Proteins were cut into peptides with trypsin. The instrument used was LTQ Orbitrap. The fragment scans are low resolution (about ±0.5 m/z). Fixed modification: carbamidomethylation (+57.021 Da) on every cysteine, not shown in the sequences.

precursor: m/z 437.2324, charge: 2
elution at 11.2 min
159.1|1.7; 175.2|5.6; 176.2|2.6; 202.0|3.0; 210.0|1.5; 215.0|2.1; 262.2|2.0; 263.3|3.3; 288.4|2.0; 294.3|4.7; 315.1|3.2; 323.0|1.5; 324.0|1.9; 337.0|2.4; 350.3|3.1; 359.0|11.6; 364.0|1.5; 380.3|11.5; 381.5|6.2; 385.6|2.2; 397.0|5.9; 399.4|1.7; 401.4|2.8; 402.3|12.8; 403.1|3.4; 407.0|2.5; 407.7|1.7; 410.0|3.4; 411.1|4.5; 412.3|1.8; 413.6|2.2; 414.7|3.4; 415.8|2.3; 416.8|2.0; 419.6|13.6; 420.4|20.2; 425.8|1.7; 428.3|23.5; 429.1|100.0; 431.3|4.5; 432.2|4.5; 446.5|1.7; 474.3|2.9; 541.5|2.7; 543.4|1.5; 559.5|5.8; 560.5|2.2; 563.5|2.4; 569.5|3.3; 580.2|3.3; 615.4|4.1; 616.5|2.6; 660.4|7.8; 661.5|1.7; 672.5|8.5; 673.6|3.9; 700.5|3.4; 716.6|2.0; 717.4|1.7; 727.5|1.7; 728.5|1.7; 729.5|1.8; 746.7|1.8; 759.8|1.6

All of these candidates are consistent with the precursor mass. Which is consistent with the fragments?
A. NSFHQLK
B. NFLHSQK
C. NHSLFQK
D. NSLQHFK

Option: D; peptide: NSLQHFK.

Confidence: 95%
Ion assignments:
294.3: y2
431.3: y3
559.5: y4
672.5: y5
380.3: y6++
428.3: prec-H2O++
560.5: y4 13C
673.6: y5 13C